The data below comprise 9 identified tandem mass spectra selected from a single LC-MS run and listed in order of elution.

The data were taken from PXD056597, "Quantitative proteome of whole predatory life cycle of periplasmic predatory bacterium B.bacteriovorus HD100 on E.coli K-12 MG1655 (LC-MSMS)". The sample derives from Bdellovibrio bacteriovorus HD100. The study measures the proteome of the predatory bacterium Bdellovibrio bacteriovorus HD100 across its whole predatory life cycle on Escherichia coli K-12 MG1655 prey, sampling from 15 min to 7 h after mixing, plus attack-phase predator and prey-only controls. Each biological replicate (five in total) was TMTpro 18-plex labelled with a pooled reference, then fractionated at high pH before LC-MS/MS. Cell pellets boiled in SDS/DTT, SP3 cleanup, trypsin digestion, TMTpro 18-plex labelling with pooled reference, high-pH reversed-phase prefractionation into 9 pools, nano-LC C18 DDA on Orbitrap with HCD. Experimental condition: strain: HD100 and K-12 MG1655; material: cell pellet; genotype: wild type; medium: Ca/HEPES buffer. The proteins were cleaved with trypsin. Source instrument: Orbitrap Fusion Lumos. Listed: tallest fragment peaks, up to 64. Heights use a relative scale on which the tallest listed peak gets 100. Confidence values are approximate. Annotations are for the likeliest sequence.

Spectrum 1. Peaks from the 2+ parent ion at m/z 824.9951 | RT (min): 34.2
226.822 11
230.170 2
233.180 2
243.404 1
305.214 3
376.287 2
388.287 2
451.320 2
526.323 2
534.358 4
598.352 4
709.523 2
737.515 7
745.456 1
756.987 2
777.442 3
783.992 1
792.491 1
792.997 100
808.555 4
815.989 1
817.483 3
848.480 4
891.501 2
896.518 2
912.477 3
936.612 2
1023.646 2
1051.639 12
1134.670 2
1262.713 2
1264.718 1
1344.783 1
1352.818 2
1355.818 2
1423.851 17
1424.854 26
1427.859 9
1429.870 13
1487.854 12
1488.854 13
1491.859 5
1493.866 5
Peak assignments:
451.320 → y1
598.352 → y2
912.477 → y6
737.515 → b1
808.555 → b2
936.612 → b4
1051.639 → b5
526.323 → b5(2+)
534.358 → y2-CH4SO
777.442 → y5-CH4SO
848.480 → y6-CH4SO
1134.670 → b6-CH4SO
709.523 → a1
1023.646 → a5
792.997 → p-CH4SO(2+)
815.989 → p-H2O(2+)
305.214 → whole tag
Suggested sequence: [+304.2071]-K[+304.2071]AGADM[+15.9949]K[+304.2071] (good, 90%)
PTMs: a TMTpro tag on the N-terminus, a TMTpro tag on K1, oxidation on M6 and a TMTpro tag on K7 | Molecular formula: C53[13C]21H128N12[15N]6O20S | Calculated mass: 1647.9800 Da | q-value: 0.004 | Source protein: Disulfide interchange protein (Bd0789, Q6MPQ8)

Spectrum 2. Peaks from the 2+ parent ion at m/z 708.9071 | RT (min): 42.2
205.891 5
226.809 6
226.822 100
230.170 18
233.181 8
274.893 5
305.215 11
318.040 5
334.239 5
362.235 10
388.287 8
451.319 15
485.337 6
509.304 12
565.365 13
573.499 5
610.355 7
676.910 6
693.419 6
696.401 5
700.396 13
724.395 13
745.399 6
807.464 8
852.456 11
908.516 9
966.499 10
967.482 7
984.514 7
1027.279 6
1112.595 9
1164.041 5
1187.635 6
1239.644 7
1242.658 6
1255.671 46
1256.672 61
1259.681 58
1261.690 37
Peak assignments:
451.319 → y1
565.365 → y2
693.419 → y3
807.464 → y4
908.516 → y5
362.235 → b1
509.304 → b2
610.355 → b3
724.395 → b4
852.456 → b5
966.499 → b6
334.239 → a1
696.401 → a4
700.396 → p-NH3(2+)
305.215 → whole tag
Suggested sequence: [+304.2071]-GFTNQNK[+304.2071] (firm, 99%)
PTMs: a TMTpro tag on the N-terminus and a TMTpro tag on K7 | Molecular formula: C50[13C]14H103N13[15N]4O18 | Calculated mass: 1415.8018 Da | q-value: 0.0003 | Source protein: Zn-dependent hydrolase (Bd0901, Q6MPF4)

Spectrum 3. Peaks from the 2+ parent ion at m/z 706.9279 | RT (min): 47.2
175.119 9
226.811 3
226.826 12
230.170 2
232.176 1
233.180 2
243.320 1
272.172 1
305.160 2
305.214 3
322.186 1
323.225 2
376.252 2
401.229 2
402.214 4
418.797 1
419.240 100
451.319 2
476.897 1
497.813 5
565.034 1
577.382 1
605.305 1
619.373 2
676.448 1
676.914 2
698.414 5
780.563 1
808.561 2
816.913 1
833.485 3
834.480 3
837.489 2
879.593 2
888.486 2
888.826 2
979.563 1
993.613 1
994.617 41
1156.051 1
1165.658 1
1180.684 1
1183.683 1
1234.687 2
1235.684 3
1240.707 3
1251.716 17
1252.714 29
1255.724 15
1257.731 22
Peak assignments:
175.119 → y1
322.186 → y2
419.240 → y3
605.305 → y5
376.252 → b1
808.561 → b2
879.593 → b3
994.617 → b4
497.813 → b4(2+)
305.160 → y2-NH3
401.229 → y3-H2O
402.214 → y3-NH3
780.563 → a2
698.414 → p-NH3(2+)
619.373 → internal-K[+304.2071]AD
305.214 → whole tag
Suggested sequence: [+304.2071]-AK[+304.2071]ADPFR (firm, 99%)
PTMs: a TMTpro tag on the N-terminus and a TMTpro tag on K2 | Molecular formula: C52[13C]14H107N13[15N]4O16 | Calculated mass: 1411.8433 Da | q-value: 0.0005 | Source protein: Uncharacterized protein (Bd2726, Q6MJP4)

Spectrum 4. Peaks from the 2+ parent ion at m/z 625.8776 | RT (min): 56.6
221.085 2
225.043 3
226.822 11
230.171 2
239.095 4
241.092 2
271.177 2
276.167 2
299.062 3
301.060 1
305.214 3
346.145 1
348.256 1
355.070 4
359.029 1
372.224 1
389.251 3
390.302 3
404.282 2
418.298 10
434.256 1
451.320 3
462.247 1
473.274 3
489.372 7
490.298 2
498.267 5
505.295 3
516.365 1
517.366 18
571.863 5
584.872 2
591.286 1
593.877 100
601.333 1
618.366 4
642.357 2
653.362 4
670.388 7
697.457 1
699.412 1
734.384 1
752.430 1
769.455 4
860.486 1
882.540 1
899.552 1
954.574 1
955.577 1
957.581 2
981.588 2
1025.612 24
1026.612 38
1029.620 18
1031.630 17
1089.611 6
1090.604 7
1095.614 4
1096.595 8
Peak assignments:
389.251 → y3
490.298 → y4
734.384 → y6
418.298 → b1
517.366 → b2
271.177 → y2-NH3
372.224 → y3-NH3
473.274 → y4-NH3
670.388 → y6-CH4SO
769.455 → y7-CH4SO
697.457 → b4-CH4SO
899.552 → b6-CH4SO
390.302 → a1
489.372 → a2
593.877 → p-CH4SO(2+)
305.214 → whole tag
Suggested sequence: [+304.2071]-LVPM[+15.9949]TTIR (good, 90%)
PTMs: a TMTpro tag on the N-terminus and oxidation on M4 | Molecular formula: C49[13C]7H100N12[15N]2O15S | Calculated mass: 1249.7389 Da | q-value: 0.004 | Source protein: Dihydrolipoyllysine-residue succinyltransferase component of 2-oxoglutarate dehydrogenase complex (sucB, Q6MJP1)

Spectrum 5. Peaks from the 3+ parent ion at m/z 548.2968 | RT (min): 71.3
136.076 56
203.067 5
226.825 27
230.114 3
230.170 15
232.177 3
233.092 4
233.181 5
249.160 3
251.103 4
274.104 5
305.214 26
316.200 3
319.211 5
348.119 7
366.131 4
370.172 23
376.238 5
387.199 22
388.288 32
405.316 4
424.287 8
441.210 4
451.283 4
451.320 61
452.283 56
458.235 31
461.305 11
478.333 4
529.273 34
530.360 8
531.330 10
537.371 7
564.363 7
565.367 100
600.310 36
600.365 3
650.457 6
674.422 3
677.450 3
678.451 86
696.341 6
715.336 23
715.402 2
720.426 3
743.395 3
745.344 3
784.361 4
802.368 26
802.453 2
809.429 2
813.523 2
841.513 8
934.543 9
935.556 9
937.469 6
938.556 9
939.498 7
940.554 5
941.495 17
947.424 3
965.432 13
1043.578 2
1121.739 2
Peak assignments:
387.199 → y3
458.235 → y4
529.273 → y5
600.310 → y6
715.336 → y7
802.368 → y8
965.432 → y9
452.283 → b1
565.367 → b2
678.451 → b3
841.513 → b4
1043.578 → b6
370.172 → y3-NH3
441.210 → y4-NH3
784.361 → y8-H2O
947.424 → y9-H2O
424.287 → a1
537.371 → a2
650.457 → a3
813.523 → a4
203.067 → internal-SD
233.092 → internal-YS-H2O
251.103 → internal-YS
274.104 → internal-SDA
348.119 → internal-YSD-H2O
366.131 → internal-YSD
136.076 → imm. Y
305.214 → whole tag
Suggested sequence: [+304.2071]-FIIYSDAAAPDR (firm, 99%)
PTMs: a TMTpro tag on the N-terminus | Molecular formula: C69[13C]7H116N16[15N]2O22 | Calculated mass: 1641.8687 Da | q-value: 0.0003 | Source protein: EfeO-type cupredoxin-like domain-containing protein (Bd0792, Q6MPQ5)

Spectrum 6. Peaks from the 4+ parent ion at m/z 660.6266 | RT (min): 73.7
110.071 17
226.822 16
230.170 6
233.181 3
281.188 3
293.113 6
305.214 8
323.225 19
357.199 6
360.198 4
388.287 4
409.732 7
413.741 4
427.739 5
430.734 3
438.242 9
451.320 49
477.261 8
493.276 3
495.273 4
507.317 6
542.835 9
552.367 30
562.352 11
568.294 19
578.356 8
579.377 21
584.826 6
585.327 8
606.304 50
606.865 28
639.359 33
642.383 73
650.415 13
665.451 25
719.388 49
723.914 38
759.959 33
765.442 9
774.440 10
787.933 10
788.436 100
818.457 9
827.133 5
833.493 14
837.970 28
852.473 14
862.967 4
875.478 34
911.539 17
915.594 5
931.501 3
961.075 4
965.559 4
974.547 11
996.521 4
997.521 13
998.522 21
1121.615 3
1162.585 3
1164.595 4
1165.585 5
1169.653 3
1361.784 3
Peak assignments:
451.320 → y1
579.377 → y2
650.415 → y3
765.442 → y4
852.473 → y5
965.559 → y6
507.317 → b3(2+)
542.835 → b4(2+)
578.356 → b5(2+)
606.865 → b6(2+)
642.383 → b7(2+)
723.914 → b8(2+)
788.436 → b9(2+)
837.970 → b10(2+)
562.352 → y2-NH3
293.113 → internal-YE
305.214 → whole tag
Suggested sequence: [+304.2071]-FK[+304.2071]EAAGAYEVLSDAQK[+304.2071] (firm, 99%)
PTMs: a TMTpro tag on the N-terminus, a TMTpro tag on K2 and a TMTpro tag on K16 | Molecular formula: C101[13C]21H194N22[15N]6O35 | Calculated mass: 2638.4788 Da | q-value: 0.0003 | Source protein: Chaperone protein DnaJ (dnaJ, Q6MNG0)

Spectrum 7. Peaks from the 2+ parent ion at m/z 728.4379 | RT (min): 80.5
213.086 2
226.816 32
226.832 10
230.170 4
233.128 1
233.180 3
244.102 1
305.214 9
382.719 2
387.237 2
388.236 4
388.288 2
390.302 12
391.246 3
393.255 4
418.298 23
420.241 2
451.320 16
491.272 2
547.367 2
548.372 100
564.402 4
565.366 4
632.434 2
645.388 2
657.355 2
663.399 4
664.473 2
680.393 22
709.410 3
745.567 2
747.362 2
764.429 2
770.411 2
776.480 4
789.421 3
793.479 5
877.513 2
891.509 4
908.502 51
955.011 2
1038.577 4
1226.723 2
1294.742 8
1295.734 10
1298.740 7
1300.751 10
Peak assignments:
451.320 → y1
548.372 → y2
663.399 → y3
776.480 → y4
891.509 → y5
1038.577 → y6
418.298 → b1
565.366 → b2
680.393 → b3
793.479 → b4
908.502 → b5
645.388 → y3-H2O
390.302 → a1
213.086 → internal-DP
305.214 → whole tag
Suggested sequence: [+304.2071]-IFDLDPK[+304.2071] (firm, 99%)
PTMs: a TMTpro tag on the N-terminus and a TMTpro tag on K7 | Molecular formula: C56[13C]14H112N10[15N]4O18 | Calculated mass: 1454.8630 Da | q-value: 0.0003 | Source protein: ABC transporter ATP-binding protein (Bd0995, Q6MP69)

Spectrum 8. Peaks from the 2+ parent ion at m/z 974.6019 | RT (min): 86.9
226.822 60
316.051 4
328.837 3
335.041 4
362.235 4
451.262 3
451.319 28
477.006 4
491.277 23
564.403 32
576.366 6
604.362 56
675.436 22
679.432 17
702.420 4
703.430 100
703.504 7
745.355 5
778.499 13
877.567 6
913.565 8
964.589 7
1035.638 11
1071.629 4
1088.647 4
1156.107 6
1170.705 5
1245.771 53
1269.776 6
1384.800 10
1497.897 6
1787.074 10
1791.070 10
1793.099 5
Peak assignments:
451.319 → y1
564.403 → y2
679.432 → y3
778.499 → y4
877.567 → y5
964.589 → y6
1035.638 → y7
1245.771 → y9
362.235 → b1
491.277 → b2
604.362 → b3
703.430 → b4
913.565 → b6
1071.629 → b8
1170.705 → b9
1269.776 → b10
1384.800 → b11
1497.897 → b12
576.366 → a3
675.436 → a4
Suggested sequence: [+304.2071]-GELVPIASVVDIK[+304.2071] (firm, 99%)
PTMs: a TMTpro tag on the N-terminus and a TMTpro tag on K13 | Molecular formula: C77[13C]14H156N16[15N]4O25 | Calculated mass: 1947.1902 Da | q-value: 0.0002 | Source protein: Acriflavin resistance protein (acrF, Q6MPG6)

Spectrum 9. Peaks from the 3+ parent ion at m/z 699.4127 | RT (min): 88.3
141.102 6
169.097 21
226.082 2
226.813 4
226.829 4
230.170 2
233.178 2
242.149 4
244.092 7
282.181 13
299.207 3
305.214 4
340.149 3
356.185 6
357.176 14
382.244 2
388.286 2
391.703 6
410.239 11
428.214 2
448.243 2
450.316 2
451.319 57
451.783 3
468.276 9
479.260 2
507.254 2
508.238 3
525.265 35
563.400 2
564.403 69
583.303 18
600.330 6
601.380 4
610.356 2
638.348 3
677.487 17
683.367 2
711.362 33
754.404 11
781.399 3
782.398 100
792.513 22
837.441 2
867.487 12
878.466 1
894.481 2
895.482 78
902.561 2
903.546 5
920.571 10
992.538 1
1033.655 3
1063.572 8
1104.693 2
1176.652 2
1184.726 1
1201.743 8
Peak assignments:
451.319 → y1
564.403 → y2
677.487 → y3
792.513 → y4
920.571 → y5
1033.655 → y6
1104.693 → y7
1201.743 → y8
601.380 → y8(2+)
468.276 → b1
583.303 → b2
711.362 → b3
782.398 → b4
895.482 → b5
992.538 → b6
1063.572 → b7
1176.652 → b8
902.561 → y5-H2O
903.546 → y5-NH3
451.783 → y5-H2O(2+)
1184.726 → y8-NH3
683.367 → a3
754.404 → a4
867.487 → a5
141.102 → internal-PA-CO
169.097 → internal-PA
242.149 → internal-LQ
244.092 → internal-DQ
282.181 → internal-AIP
357.176 → internal-LQD
410.239 → internal-QAIP
428.214 → internal-DQAI
525.265 → internal-PALQD
638.348 → internal-PALQDI
305.214 → whole tag
Suggested sequence: [+304.2071]-YDQAIPALQDILK[+304.2071] (firm, 99%)
PTMs: a TMTpro tag on the N-terminus and a TMTpro tag on K13 | Molecular formula: C84[13C]14H160N18[15N]4O27 | Calculated mass: 2095.2174 Da | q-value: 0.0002 | Source protein: Soluble lytic murein transglycosylase (Bd2711, Q6MJQ8)